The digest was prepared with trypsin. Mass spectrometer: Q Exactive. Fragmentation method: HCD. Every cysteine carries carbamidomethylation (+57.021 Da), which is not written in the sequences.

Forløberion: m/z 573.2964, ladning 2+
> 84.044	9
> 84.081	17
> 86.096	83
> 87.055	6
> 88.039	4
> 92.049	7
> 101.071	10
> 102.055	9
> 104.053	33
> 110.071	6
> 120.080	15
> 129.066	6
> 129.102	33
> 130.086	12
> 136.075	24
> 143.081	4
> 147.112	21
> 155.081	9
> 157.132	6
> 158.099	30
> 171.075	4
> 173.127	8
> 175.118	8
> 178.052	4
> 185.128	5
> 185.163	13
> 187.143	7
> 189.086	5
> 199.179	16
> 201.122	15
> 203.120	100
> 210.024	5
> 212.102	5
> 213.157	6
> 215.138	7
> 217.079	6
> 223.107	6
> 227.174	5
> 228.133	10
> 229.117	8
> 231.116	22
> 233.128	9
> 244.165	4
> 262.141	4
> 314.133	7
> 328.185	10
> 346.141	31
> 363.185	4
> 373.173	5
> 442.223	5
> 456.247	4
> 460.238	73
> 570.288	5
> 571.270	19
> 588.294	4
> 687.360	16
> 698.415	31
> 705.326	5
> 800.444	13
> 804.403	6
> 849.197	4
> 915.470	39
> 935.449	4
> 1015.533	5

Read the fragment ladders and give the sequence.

The precursor ion (m/z 573.2964, charge 2+) has a neutral mass of 1144.578 Da.

y ions: C-terminus first, starting mass water plus a proton (19.018):
y1 147.112: +128.094 = K
y2 262.141: +115.029 = D
y3 363.185: +101.044 = T
y4 460.238: +97.053 = P
y5 588.294: +128.056 = Q
y6 687.360: +99.066 = V
y7 800.444: +113.084 = L/I
y8 915.470: +115.026 = D
Intact peptide (MH+) less the final y ion: 230.12 = a gap, perhaps M + V

The b ladder begins at 1.007 (a proton) and is read from the N-terminus:
b2 231.116: +230.109 = a gap, perhaps E + T, or M + V
b3 346.141: +115.025 = D

Result: [gap 230.109]DLVQPTDK, incomplete where a mass is shown. Leu and Ile weigh the same, so both are written L.

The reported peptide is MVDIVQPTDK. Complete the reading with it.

The gap of 230.109 is MV, calculated 230.109.
Calculated mass 1144.580 Da; observed 1144.578 Da.

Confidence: 0.99
Annotation: 84.044: immonium Q-NH3; 84.081: immonium K-NH3; 86.096: immonium L/I; 88.039: immonium D; 101.071: immonium Q; 104.053: immonium M; 129.102: y1-H2O; 130.086: y1-NH3; 147.112: y1; 185.163: int. IV-CO; 189.086: int. TD-CO; 201.122: int. DI-CO; 203.120: a2; 213.157: int. IV; 217.079: int. TD; 228.133: int. VQ; 229.117: int. DI; 231.116: b2; 262.141: y2; 314.133: int. PTD; 328.185: int. VDI; 346.141: b3; 363.185: y3; 442.223: y4-H2O; 460.238: y4; 570.288: y5-H2O; 571.270: y5-NH3; 588.294: y5; 687.360: y6; 800.444: y7; 915.470: y8